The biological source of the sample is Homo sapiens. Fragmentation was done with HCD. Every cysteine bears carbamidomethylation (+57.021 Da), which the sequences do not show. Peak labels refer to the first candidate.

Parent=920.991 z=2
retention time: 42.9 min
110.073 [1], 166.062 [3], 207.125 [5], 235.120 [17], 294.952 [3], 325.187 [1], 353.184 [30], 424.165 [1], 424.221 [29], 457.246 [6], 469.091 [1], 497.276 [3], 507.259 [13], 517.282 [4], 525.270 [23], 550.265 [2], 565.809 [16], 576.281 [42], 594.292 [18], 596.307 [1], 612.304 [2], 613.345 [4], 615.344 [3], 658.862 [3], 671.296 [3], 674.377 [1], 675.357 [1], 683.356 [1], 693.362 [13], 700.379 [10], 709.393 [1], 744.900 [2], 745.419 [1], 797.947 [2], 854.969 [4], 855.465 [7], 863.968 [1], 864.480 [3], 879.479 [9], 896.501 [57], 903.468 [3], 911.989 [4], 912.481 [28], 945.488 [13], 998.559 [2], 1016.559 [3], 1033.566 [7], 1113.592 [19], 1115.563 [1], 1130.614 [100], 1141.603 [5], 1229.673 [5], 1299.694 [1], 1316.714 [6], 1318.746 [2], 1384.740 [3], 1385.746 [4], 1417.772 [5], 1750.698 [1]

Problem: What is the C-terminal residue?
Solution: Residue: asparagine (N).

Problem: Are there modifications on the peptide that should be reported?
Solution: Yes. To report: cyclisation to pyroglutamate on the N-terminus.

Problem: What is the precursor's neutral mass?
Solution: 1839.967 Da, i.e. (m/z − 1.00728) × 2.

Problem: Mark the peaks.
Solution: {"457.246": "y4", "613.345": "y5", "700.379": "y6", "896.501": "y8", "1033.566": "y9", "517.282": "y9(2+)", "1130.614": "y10", "565.809": "y10(2+)", "1229.673": "y11", "615.344": "y11(2+)", "1316.714": "y12", "658.862": "y12(2+)", "1417.772": "y13", "709.393": "y13(2+)", "744.900": "y14(2+)", "353.184": "b3", "424.221": "b4", "525.270": "b5", "612.304": "b6", "945.488": "b9", "1141.603": "b11", "1384.740": "b13", "797.947": "b15(2+)", "854.969": "b16(2+)", "683.356": "y6-17", "879.479": "y8-17", "1113.592": "y10-17", "1299.694": "y12-17", "507.259": "b5-18", "594.292": "b6-18", "693.362": "b7-18", "325.187": "a3", "497.276": "a5", "911.989": "prec-18(2+)", "912.481": "prec-17(2+)", "207.125": "internal-PH-28", "235.120": "internal-PH", "674.377": "internal-PHPVSR", "110.073": "H immonium", "855.465": "b16(2+) isotope", "1385.746": "b13 isotope"}

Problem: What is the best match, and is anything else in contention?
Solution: [Gln->pyro-Glu]-QLQATSVPHPVSRPLNN (0.99)

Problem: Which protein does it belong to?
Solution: Aurora kinase A (AURKA, O14965), residues 78 to 94.

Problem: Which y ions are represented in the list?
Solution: y4, y5, y6, y8, y9, y10, y11, y12, y13 and y14.

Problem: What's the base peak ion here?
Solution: The peak at m/z 1130.614 comes from y10, that is, the last 10 residues (PHPVSRPLNN), charge 1+.